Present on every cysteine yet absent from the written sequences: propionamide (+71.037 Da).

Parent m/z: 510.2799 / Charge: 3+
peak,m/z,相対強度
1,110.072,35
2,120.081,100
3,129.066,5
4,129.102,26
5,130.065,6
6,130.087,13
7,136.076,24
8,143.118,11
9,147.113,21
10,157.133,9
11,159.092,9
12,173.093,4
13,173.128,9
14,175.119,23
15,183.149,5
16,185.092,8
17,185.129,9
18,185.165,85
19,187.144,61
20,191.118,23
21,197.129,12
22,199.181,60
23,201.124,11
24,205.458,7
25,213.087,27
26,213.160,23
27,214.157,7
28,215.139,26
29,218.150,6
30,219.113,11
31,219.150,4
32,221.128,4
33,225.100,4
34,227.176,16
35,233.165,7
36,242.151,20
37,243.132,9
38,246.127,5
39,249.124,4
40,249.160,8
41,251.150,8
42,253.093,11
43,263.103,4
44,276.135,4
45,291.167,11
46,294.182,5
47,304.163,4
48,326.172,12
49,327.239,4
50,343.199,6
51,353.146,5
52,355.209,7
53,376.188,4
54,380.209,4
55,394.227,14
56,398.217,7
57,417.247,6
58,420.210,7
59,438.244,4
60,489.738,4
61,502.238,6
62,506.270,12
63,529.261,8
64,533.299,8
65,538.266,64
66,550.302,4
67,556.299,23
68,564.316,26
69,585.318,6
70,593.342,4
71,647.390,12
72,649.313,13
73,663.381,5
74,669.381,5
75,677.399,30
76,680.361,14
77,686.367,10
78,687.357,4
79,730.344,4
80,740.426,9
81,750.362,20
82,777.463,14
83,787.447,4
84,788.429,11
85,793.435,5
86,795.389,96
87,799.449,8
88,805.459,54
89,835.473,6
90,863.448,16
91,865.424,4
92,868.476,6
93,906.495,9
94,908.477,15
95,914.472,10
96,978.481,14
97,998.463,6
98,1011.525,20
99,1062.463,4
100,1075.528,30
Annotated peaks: 110.072 is imm(H); 120.081 is imm(F); 129.102 is y1-18; 130.087 is y1-17; 147.113 is y1; 185.165 is a2; 201.124 is y2-17; 213.160 is b2; 218.150 is y2; 242.151 is int(IAG); 326.172 is int(LPD); 355.209 is y3; 438.244 is y4-64; 489.738 is y8^2; 506.270 is y9-64^2; 529.261 is y9-18^2; 538.266 is y9^2; 585.318 is y5-64; 649.313 is y5; 686.367 is y6-64; 750.362 is y6; 799.449 is y7-64; 863.448 is y7; 914.472 is y8-64; 978.481 is y8; 1011.525 is y9-64; 1075.528 is y9
Interpretation: VIAGLPDLTFM[Oxidation]HAK [99%]
Modified residues: oxidation on M11 | Precursor error: +3.9 ppm | Backbone bonds with an ion: 9 of 13 | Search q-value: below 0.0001 | From protein: Aftiphilin (AFTPH, Q6ULP2) | Taxon: Homo sapiens | Observed mass: 1527.818 Da | Residues whose order the peaks leave open: V1-I2, A3-L5, F10-M11

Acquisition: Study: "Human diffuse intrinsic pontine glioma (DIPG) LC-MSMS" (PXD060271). Organism: Homo sapiens. Whole cell lysates pulled down with anti-Flag affinity gel; eluates run on SDS-PAGE, Coomassie-stained, all bands excised and in-gel digested; LC-MS/MS on Q Exactive HF; proteins searched against human UniProt at 1% FDR. Proteolysis: trypsin. The instrument in this experiment was Q Exactive HF; ions were fragmented by HCD.